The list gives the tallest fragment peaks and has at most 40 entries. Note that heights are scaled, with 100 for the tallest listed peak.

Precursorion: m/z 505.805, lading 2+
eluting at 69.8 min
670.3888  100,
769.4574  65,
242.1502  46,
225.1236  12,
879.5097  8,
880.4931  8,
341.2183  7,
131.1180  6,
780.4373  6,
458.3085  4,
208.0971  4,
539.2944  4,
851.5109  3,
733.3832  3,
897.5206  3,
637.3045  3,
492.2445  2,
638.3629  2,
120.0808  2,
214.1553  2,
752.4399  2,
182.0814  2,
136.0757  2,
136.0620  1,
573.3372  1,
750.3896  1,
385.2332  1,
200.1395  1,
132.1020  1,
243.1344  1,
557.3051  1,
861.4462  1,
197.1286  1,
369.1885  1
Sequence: LQVPDRAVL, very strong, 99%
Mods: none; Molecular formula: C45H79N13O13; Theoretical neutral mass: 1009.5920 Da; Explained intensity: 89%; Bond coverage: 7 of 8; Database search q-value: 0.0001; Protein: Transport and Golgi organization protein 1 homolog (MIA3, Q5JRA6); Neutral mass: 1009.595 Da
Annotation:
670.3888  100 [y6],
769.4574  65 [y7],
242.1502  46 [b2],
225.1236  12 [b2-NH3],
879.5097  8 [b8],
880.4931  8 [y8-NH3],
341.2183  7 [b3],
131.1180  6 [?],
780.4373  6 [b7],
458.3085  4 [y4],
208.0971  4 [?],
539.2944  4 [int PDRAV],
851.5109  3 [a8],
733.3832  3 [?],
897.5206  3 [y8],
637.3045  3 [?],
492.2445  2 [?],
638.3629  2 [?],
120.0808  2 [?],
214.1553  2 [a2],
752.4399  2 [a7],
182.0814  2 [?],
136.0757  2 [?],
136.0620  1 [?],
573.3372  1 [y5],
750.3896  1 [?],
385.2332  1 [y7 2+],
200.1395  1 [?],
132.1020  1 [y1],
243.1344  1 [?],
557.3051  1 [?],
861.4462  1 [?],
197.1286  1 [int VP],
369.1885  1 [int PDR]

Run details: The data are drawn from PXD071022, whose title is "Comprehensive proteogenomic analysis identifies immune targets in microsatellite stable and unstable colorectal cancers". The sample analysed here came from Homo sapiens. The sample: material: primary tumor tissue (colon); clinical group: colorectal adenocarcinoma; extract: HLA class I peptides (W6/32 immunoprecipitation). Peptides analyzed as is, no protease digest. Instrument for these spectra: Orbitrap Ascend.